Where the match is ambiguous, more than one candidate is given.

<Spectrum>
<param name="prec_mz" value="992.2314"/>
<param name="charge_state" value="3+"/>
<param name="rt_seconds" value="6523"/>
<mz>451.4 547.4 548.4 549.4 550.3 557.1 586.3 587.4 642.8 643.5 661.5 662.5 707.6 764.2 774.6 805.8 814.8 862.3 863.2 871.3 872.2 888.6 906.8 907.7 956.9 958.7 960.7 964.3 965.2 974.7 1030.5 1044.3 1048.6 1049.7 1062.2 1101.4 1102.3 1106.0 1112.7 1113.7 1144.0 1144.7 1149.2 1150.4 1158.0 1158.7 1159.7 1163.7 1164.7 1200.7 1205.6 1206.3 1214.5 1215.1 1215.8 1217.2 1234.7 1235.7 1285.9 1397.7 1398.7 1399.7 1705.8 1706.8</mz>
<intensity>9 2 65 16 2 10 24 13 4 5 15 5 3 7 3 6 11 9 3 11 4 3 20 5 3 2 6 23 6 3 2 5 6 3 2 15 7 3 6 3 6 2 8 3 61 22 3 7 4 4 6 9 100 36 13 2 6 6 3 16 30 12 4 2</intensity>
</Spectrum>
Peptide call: [TMTpro]-K[TMTpro]FLDGDELTLADC[Carbamidomethyl]NLLPK[TMTpro] [0.99]
Mods: a TMTpro tag on the N-terminus, a TMTpro tag on K1, carbamidomethylation on C13 and a TMTpro tag on K18; Theoretical neutral mass: 2973.6667 Da; Error: +1.9 ppm; Explained intensity: 59%; Bond coverage: 11 of 17; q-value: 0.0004; Neutral mass: 2973.672 Da; Order not fixed by the main ion series: K1-D4, G5-E7, L8-T9
Peak annotations: 451.4 is y1, 548.4 is y2, 549.4 is y2+i, 557.1 is b4^2, 661.5 is y3, 662.5 is y3+i, 707.6 is b7^2, 774.6 is y4, 814.8 is b9^2, 862.3 is b10-H2O^2, 871.3 is b10^2, 888.6 is y5, 906.8 is b11^2, 964.3 is b12^2, 1030.5 is y6-H2O, 1044.3 is b13^2, 1048.6 is y6, 1049.7 is y6+i, 1101.4 is b14^2, 1112.7 is b4, 1113.7 is b4+i, 1158.0 is b15^2, 1163.7 is y7, 1164.7 is y7+i, 1214.5 is b16^2, 1234.7 is y8

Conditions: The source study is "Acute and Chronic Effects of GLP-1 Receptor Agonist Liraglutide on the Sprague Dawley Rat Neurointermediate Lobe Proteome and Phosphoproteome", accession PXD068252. Species of origin: Rattus norvegicus. Conditions of this sample: material: neurointermediate lobe of pituitary; strain: Sprague Dawley; fraction: 10. Cleaved with trypsin. The measurements used Orbitrap Fusion Lumos as the mass spectrometer and CID for fragmentation. Expect fragment mass errors of up to 0.5 m/z.